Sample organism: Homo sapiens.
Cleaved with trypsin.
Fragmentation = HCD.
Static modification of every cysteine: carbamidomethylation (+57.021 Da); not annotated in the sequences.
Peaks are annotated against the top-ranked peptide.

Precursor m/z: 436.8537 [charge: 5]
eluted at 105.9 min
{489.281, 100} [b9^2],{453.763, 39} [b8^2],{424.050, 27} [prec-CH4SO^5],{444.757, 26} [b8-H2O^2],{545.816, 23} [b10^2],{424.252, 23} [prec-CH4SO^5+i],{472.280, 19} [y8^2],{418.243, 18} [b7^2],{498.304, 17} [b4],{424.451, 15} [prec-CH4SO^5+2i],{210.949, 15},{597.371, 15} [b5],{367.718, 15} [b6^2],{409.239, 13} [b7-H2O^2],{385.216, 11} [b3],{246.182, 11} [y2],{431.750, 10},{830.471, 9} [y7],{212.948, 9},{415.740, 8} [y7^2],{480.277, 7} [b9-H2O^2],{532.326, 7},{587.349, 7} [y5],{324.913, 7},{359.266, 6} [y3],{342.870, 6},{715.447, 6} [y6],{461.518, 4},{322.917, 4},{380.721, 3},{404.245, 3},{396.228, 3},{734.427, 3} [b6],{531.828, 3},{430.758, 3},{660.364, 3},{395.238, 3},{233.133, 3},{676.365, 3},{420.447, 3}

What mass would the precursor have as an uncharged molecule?
Taking the proton mass 1.00728 off the m/z and then multiplying by 5 gives 2179.232 Da.

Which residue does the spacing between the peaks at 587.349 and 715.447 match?
Gap 128.098: lysine (K), residue mass 128.095.

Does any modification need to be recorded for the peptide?
Reportable modification: yes; oxidation on M11.

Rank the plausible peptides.
RLDLVHTAALM(+15.99)LDKNNLVK, 99%

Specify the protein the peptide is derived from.
U5 small nuclear ribonucleoprotein 200 kDa helicase (SNRNP200, O75643), residues 953 to 971.

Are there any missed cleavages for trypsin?
It contains 2, located after R1 and K14.

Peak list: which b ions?
b3, b4, b5, b6, b7, b8, b9 and b10.

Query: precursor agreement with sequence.
That is an error of +8.0 ppm, since the calculated m/z is 436.8502.